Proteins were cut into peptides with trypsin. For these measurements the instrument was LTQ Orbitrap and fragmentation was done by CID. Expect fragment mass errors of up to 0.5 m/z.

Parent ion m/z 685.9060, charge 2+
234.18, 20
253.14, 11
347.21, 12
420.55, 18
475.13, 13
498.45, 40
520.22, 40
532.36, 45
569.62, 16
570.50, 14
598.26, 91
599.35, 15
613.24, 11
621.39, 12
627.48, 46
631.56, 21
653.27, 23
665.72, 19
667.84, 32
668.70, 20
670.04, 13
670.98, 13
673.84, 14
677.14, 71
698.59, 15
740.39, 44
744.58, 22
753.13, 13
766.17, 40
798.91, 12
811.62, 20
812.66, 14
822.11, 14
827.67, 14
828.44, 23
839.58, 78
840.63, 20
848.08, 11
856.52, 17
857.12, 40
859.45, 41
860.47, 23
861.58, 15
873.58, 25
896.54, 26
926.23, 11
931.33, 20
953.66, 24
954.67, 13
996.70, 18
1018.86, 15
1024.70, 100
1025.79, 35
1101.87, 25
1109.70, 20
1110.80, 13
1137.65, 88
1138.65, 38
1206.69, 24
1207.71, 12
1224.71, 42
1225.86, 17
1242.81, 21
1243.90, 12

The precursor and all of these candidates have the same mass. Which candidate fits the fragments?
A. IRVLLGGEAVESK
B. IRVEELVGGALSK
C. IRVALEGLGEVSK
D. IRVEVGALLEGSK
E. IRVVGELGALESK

IRVEELVGGALSK, listed as B.

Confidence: 99%
Identified fragments: 234.18 y2; 347.21 y3; 475.13 y5; 532.36 y6; 631.56 y7; 744.58 y8; 873.58 y9; 1101.87 y11; 498.45 b4; 627.48 b5; 740.39 b6; 839.58 b7; 896.54 b8; 953.66 b9; 1024.70 b10; 1137.65 b11; 1224.71 b12; 856.52 y9-NH3; 253.14 b2-NH3; 1206.69 b12-H2O; 677.14 precursor-H2O++; 840.63 b7 M+1; 954.67 b9 M+1; 1025.79 b10 M+1; 1138.65 b11 M+1; 1225.86 b12 M+1